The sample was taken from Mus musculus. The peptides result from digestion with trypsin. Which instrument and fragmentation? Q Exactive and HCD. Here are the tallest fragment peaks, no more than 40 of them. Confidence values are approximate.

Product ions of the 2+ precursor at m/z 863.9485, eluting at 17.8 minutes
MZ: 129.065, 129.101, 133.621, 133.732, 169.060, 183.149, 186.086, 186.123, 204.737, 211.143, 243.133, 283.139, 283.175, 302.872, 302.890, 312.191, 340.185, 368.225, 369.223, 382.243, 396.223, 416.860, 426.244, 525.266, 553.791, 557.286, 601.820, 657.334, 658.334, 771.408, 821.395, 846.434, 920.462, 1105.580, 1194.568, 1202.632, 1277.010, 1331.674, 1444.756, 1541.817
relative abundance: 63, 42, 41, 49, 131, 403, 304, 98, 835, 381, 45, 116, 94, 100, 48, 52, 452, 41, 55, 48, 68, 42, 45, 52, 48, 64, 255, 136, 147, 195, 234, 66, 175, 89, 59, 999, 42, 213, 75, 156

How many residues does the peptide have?
Number of residues: 15.

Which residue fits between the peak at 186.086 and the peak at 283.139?
The gap equals 97.053 and corresponds to proline (P), which has a residue mass of 97.053.

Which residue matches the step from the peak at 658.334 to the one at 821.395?
The spacing of 163.061 matches tyrosine (Y), whose residue mass is 163.063.

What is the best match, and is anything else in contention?
GQPLEPK(+57.02)VYTMGPPR - 0.90

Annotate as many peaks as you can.
1202.632,y10+
340.185,PLE internal
183.149,PL-CO internal
211.143,PL internal
186.086,b2+
601.820,y10++
821.395,y7+
1331.674,y11+
771.408,y13++
920.462,y8+
1541.817,y13+
658.334,y6+
657.334,y11-H2O++
169.060,b2-NH3+
283.139,b3+
283.175,PK(+57.02) internal
1105.580,y9+
1444.756,y12+
396.223,b4+
557.286,y5+
369.223,y3+
525.266,b5+
382.243,PK(+57.02)V internal
426.244,y4+
243.133,LE internal
368.225,a4+

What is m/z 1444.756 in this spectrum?
m/z 1444.756 represents y12+, namely the last 12 residues (LEPKVYTMGPPR), charge 1+.

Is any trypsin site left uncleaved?
There are none.